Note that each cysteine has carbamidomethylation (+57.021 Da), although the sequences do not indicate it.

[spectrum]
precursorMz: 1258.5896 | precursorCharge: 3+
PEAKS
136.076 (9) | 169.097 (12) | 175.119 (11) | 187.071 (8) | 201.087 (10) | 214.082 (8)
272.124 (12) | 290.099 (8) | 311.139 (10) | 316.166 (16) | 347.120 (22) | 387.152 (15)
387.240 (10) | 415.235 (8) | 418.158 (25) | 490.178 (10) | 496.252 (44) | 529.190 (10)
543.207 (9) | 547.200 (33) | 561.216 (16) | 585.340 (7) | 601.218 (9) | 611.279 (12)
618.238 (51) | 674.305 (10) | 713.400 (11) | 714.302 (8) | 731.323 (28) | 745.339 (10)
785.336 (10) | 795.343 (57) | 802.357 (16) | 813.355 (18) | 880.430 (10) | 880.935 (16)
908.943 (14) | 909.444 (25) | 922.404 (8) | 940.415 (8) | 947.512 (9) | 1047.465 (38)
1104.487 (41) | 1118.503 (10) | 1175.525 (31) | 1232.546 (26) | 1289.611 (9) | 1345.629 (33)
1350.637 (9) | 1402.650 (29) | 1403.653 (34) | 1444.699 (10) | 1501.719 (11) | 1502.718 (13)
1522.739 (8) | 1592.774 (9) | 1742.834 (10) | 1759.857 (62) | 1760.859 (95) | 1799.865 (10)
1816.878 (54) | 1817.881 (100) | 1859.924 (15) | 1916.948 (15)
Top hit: no peptide assigned
Observed mass: 3772.747 Da

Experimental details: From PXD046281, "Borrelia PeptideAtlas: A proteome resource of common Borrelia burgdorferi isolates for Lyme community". The sample originates from Borreliella burgdorferi. Sample details: run type: fraction series; strain: B31-5A4; extract: total proteome, high pH reversed-phase fractionation; fraction: fraction 6.